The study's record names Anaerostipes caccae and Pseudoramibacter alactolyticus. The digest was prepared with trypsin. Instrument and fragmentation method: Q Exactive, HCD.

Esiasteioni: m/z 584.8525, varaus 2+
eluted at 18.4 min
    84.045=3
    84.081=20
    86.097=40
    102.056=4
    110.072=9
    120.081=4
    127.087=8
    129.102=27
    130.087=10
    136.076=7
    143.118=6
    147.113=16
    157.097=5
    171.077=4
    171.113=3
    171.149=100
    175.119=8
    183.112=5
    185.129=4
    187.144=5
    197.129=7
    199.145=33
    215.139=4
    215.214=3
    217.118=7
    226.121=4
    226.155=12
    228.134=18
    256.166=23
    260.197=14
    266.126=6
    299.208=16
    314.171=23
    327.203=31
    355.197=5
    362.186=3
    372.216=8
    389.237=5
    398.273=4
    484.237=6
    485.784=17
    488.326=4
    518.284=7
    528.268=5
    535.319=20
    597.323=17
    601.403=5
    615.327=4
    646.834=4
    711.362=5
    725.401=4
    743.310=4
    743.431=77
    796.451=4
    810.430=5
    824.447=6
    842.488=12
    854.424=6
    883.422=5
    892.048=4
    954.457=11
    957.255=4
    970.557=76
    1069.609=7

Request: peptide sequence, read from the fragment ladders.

A neutral mass of 1167.690 Da follows from the precursor at m/z 584.8525 with charge 2+.

The y series goes from the C-terminus, and its starting value is water plus a proton (19.018):
y1 147.113: +128.095 = K
y2 260.197: +113.084 = L/I
y3 389.237: +129.040 = E
y4 518.284: +129.047 = E
y6 743.431: +225.147 = possibly K + P
y7 842.488: +99.057 = V
y? 970.557: +128.069 = possibly Q, or A + G
y? 1069.609: +99.052 = V
From the final y ion to the whole peptide (MH+): 99.09 = V

b-ion series, N-terminus onward, starting at 1.007 (a proton):
b2 199.145: +198.138 = perhaps V + V
b3 256.166: +57.021 = G
b4 327.203: +71.037 = A

Reading, N- to C-terminus: VVGAV{225.147}EELK (unresolved stretches are given as masses). L is written for L/I.

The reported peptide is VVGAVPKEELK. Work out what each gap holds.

- PK: calculated 225.148, observed 225.147
Calculated mass 1167.686 Da; observed 1167.690 Da.

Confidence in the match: 0.99
Labelled peaks:
m/z 171.149: a2+
m/z 743.431: y6+
m/z 970.557: y9+
m/z 86.097: immonium L/I
m/z 199.145: b2+
m/z 327.203: b4+
m/z 129.102: y1-H2O+
m/z 256.166: b3+
m/z 84.081: immonium K-NH3
m/z 535.319: y10++
m/z 228.134: VGA internal
m/z 597.323: PKEEL internal
m/z 485.784: y9++
m/z 299.208: a4+
m/z 147.113: y1+
m/z 260.197: y2+
m/z 842.488: y7+
m/z 226.155: PK internal
m/z 130.087: y1-NH3+
m/z 372.216: y6++
m/z 197.129: VP internal
m/z 1069.609: y10+
m/z 518.284: y4+
m/z 484.237: PKEE internal
m/z 143.118: AV-CO internal
m/z 157.097: VG internal
m/z 389.237: y3+
m/z 355.197: PKE internal
m/z 102.056: immonium E
m/z 171.113: AV internal
m/z 84.045: immonium E-H2O